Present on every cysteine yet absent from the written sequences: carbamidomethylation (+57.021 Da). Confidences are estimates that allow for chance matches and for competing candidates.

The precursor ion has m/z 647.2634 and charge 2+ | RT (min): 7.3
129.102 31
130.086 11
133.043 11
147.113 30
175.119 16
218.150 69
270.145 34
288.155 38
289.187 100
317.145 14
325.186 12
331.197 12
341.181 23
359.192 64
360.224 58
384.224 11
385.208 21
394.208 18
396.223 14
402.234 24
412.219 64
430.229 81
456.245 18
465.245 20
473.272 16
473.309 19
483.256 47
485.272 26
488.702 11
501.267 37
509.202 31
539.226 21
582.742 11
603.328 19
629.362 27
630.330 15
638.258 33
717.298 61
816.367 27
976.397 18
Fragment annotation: 147.113 is y1 | 509.202 is y4 | 717.298 is y6 | 816.367 is y7 | 976.397 is y8 | 488.702 is y8^2 | 539.226 is y9^2 | 582.742 is y10^2 | 129.102 is y1-H2O | 130.086 is y1-NH3 | 638.258 is prec-H2O^2 | 133.043 is imm. C(cam)
What it could be:
* ESTCVAHCSDK, probability 99%
Explained intensity: 24%; Backbone bonds with an ion: 7 of 10; Taxon: Phaffia rhodozyma; Neutral mass: 1292.512 Da

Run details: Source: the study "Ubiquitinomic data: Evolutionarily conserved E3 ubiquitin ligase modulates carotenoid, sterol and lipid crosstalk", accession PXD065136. Taxon: Phaffia rhodozyma. The study asks how the E3 ubiquitin ligase PTR1 regulates carotenoid, sterol and lipid metabolism in the astaxanthin-producing yeast Xanthophyllomyces dendrorhous. Ubiquitinated peptides from wild-type strain CBS 6938 cells were compared with those from a PTR1-disrupted mutant. Sample conditions: strain: CBS 6938; material: cells; time: 12 h culture; extract: K-ε-GG ubiquitin remnant peptide enrichment. Proteolysis: trypsin. Mass spectrometer: Q Exactive HF-X. Fragmentation method: HCD.